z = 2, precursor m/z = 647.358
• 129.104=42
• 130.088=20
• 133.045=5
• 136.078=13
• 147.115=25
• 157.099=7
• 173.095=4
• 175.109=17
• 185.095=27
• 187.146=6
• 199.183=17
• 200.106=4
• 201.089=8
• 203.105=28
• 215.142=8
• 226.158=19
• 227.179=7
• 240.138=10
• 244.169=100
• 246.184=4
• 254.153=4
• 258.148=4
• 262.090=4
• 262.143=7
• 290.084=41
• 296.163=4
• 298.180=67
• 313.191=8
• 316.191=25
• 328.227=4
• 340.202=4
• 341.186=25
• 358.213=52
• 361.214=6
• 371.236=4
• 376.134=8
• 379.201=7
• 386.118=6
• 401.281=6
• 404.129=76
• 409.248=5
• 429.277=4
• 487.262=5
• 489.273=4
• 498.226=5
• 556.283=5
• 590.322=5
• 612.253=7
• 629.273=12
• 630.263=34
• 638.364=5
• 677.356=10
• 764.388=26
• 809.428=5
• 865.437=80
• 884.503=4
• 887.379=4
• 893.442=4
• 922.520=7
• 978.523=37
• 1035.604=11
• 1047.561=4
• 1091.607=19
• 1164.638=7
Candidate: TTLITSSTQVDK, probability 99%
Modifications: none
Molecular formula: C54H96N14O22
Share of listed intensity explained: 44%
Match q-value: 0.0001
Precursor neutral mass: 1292.701 Da
Order not fixed by the main ion series: none
Peak assignments:
• 129.104=42 <y1-18>
• 130.088=20 <y1-17>
• 133.045=5 <unassigned>
• 136.078=13 <unassigned>
• 147.115=25 <y1>
• 157.099=7 <unassigned>
• 173.095=4 <unassigned>
• 175.109=17 <a2>
• 185.095=27 <b2-18>
• 187.146=6 <unassigned>
• 199.183=17 <unassigned>
• 200.106=4 <unassigned>
• 201.089=8 <unassigned>
• 203.105=28 <b2>
• 215.142=8 <unassigned>
• 226.158=19 <unassigned>
• 227.179=7 <unassigned>
• 240.138=10 <unassigned>
• 244.169=100 <unassigned>
• 246.184=4 <unassigned>
• 254.153=4 <unassigned>
• 258.148=4 <unassigned>
• 262.090=4 <unassigned>
• 262.143=7 <y2>
• 290.084=41 <unassigned>
• 296.163=4 <unassigned>
• 298.180=67 <b3-18>
• 313.191=8 <unassigned>
• 316.191=25 <b3>
• 328.227=4 <TLI internal>
• 340.202=4 <unassigned>
• 341.186=25 <unassigned>
• 358.213=52 <unassigned>
• 361.214=6 <y3>
• 371.236=4 <unassigned>
• 376.134=8 <unassigned>
• 379.201=7 <unassigned>
• 386.118=6 <unassigned>
• 401.281=6 <a4>
• 404.129=76 <unassigned>
• 409.248=5 <unassigned>
• 429.277=4 <b4>
• 487.262=5 <unassigned>
• 489.273=4 <y4>
• 498.226=5 <unassigned>
• 556.283=5 <unassigned>
• 590.322=5 <y5>
• 612.253=7 <unassigned>
• 629.273=12 <unassigned>
• 630.263=34 <unassigned>
• 638.364=5 <unassigned>
• 677.356=10 <y6>
• 764.388=26 <y7>
• 809.428=5 <unassigned>
• 865.437=80 <y8>
• 884.503=4 <unassigned>
• 887.379=4 <unassigned>
• 893.442=4 <unassigned>
• 922.520=7 <unassigned>
• 978.523=37 <y9>
• 1035.604=11 <unassigned>
• 1047.561=4 <unassigned>
• 1091.607=19 <y10>
• 1164.638=7 <unassigned>

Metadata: Sample conditions: material: bacterial cells; medium: meat simulation medium; time: exponential growth phase. The digest was prepared with trypsin. The peptide ions were fragmented by HCD; the mass spectrometer was Q Exactive HF-X.